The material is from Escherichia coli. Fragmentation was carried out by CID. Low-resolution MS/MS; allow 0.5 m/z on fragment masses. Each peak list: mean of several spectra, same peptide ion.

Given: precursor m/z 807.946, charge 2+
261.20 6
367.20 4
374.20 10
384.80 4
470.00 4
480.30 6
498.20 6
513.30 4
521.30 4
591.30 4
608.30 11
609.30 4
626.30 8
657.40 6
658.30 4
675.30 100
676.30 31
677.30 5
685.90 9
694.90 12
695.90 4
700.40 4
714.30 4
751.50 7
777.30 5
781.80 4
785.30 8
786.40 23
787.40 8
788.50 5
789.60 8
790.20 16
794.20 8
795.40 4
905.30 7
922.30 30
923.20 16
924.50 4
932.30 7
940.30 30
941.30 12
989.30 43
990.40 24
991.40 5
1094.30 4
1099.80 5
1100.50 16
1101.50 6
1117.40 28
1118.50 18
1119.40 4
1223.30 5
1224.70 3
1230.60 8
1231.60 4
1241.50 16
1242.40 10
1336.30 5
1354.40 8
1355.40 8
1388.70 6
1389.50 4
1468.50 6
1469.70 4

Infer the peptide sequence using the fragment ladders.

Precursor (2+) at m/z 807.946: neutral mass 1613.877 Da.

y ladder from the C-terminus, baseline water + proton = 19.018:
y2 261.20: +242.18 = possibly E + L/I, or K/Q + N
y3 374.20: +113.00 = L/I
y4 521.30: +147.10 = F
y6 675.30: +154.00 = possibly G + P
y8 932.30: +257.00 = possibly A + W, or E + K/Q, or R + T
y9 989.30: +57.00 = G
y10 1117.40: +128.10 = K/Q
y11 1230.60: +113.20 = L/I
y13 1388.70: +158.10 = possibly A + S, or G + T
Last y ion to MH+: 226.18 = possibly E + P, or L/I + L/I

Series: b; read from: N-terminus; start: a proton (1.007):
b ion 498.20: +497.19 = an unresolved gap
b ion 626.30: +128.10 = K/Q
b ion 940.30: +314.00 = possibly K/Q + W
b ion 1094.30: +154.00 = possibly G + P
b ion 1241.50: +147.20 = F
b ion 1354.40: +112.90 = L/I
b ion 1468.50: +114.10 = N
(MH+ - H2O) less the final b ion: 128.37 = K/Q

These steps get as far as {226.18}{158.10}L(K/Q)G{257.00}{154.00}FLN(K/Q), leaving the gaps open. Any L could be I.

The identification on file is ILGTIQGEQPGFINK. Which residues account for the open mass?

226.18 Da is IL, whose residues add up to 226.168.
158.10 Da is GT, whose residues add up to 158.069.
257.00 Da is EQ, whose residues add up to 257.101.
154.00 Da is PG, whose residues add up to 154.074.
Calculated mass 1613.878 Da; observed 1613.877 Da.

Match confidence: very high, 99%
What each peak is: 261.20 [y2] | 367.20 [b4-H2O] | 374.20 [y3] | 480.30 [b5-H2O] | 498.20 [b5] | 521.30 [y4] | 608.30 [b6-H2O] | 626.30 [b6] | 675.30 [y6] | 676.30 [y6+i] | 685.90 [y13-H2O^2] | 694.90 [y13^2] | 751.50 [y14^2] | 785.30 [y7-H2O] | 786.40 [y7-NH3] | 787.40 [y7-NH3+i] | 794.20 [b8-H2O] | 922.30 [b9-H2O] | 923.20 [b9-H2O+i] | 932.30 [y8] | 940.30 [b9] | 941.30 [b9+i] | 989.30 [y9] | 990.40 [y9+i] | 1094.30 [b11] | 1100.50 [y10-NH3] | 1101.50 [y10-NH3+i] | 1117.40 [y10] | 1118.50 [y10+i] | 1230.60 [y11] | 1231.60 [y11+i] | 1241.50 [b12] | 1242.40 [b12+i] | 1354.40 [b13] | 1355.40 [b13+i] | 1388.70 [y13] | 1389.50 [y13+i] | 1468.50 [b14] | 1469.70 [b14+i]